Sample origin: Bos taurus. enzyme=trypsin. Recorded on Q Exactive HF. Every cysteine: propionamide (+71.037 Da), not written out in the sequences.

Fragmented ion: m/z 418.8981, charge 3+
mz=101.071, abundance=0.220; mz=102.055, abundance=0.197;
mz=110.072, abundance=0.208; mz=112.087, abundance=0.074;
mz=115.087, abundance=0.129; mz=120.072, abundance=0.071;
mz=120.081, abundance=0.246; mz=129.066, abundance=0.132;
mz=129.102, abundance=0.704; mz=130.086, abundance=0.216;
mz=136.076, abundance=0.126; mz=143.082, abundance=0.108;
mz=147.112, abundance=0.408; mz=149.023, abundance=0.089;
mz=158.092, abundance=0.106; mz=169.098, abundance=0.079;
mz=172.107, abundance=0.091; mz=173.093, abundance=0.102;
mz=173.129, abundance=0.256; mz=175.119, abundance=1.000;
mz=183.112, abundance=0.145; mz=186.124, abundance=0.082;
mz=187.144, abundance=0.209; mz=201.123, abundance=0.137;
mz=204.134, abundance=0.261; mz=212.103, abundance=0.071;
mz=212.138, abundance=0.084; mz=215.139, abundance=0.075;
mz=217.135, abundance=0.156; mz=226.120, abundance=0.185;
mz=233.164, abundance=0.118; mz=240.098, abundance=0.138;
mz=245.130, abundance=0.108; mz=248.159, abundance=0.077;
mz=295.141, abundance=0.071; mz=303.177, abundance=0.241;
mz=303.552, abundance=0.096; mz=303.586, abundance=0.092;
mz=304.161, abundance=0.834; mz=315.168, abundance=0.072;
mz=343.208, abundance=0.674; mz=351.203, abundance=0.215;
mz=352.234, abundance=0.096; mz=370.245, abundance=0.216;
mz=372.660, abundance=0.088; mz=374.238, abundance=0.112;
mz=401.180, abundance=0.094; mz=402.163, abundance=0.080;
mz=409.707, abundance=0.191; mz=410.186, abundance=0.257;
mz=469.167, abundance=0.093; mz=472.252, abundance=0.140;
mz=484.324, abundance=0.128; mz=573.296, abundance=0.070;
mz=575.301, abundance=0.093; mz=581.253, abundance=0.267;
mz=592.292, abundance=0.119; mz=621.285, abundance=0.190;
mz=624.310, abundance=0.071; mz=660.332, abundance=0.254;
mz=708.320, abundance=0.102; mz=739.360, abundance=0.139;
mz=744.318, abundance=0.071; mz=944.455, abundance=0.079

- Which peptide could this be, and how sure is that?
  KLQPQSTEPAR
P(correct): 0.99

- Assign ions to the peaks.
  {"175.12": "y_1", "343.21": "y_3", "660.33": "y_6", "101.07": "Q immonium", "370.25": "b_3", "102.06": "E immonium", "472.25": "y_4", "158.09": "y_1-NH3", "352.23": "b_3-H2O", "172.11": "y_3²⁺", "112.09": "R-NH3 immonium", "573.30": "y_5"}

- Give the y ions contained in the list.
  y1, y3, y4, y5 and y6.

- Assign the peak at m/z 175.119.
  The signal at m/z 175.119 is annotated y_1: the last residue (R), charge 1+.

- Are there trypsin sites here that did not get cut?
  1 found, after K1.